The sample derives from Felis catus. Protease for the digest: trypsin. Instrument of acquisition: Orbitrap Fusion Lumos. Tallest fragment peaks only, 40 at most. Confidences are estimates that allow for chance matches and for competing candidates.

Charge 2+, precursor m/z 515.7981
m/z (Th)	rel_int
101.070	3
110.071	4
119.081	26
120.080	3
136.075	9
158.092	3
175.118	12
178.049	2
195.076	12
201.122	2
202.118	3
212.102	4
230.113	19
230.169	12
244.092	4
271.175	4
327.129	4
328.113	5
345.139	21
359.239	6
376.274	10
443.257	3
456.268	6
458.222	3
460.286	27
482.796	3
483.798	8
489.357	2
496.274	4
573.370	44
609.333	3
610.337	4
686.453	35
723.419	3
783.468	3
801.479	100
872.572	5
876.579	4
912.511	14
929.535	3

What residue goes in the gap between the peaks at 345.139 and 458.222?
Here the gap is 113.083, a match for leucine or isoleucine (L/I) with its residue mass of 113.084.

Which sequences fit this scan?
1. TQDIITAIR	99%

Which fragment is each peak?
y1 +R 175.118 | y3 +AI 359.239 | y4 +T 460.286 | y5 +I 573.370 | y6 +I 686.453 | y7 +D 801.479 | y8 +Q 929.535 | b2 +TQ 230.113 | b3 +D 345.139 | b4 +I 458.222 | y1-NH3 158.092 | y2-NH3 271.175 | y4-NH3 443.257 | y7-H2O 783.468 | y8-NH3 912.511 | y8-H2O(2+) 456.268 | b2-H2O 212.102 | b3-H2O 327.129 | b3-NH3 328.113 | a2 202.118 | int(QD) 244.092 | imm(Q) 101.070

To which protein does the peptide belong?
4-hydroxyphenylpyruvate dioxygenase (HPD, A0ABI7Z1G3), residues 271 to 279.

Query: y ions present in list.
y1, y3, y4, y5, y6, y7 and y8.

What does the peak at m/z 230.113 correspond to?
The ion at m/z 230.113 is b2, corresponding to the first 2 residues (TQ), charge 1+.

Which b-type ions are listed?
b2, b3 and b4.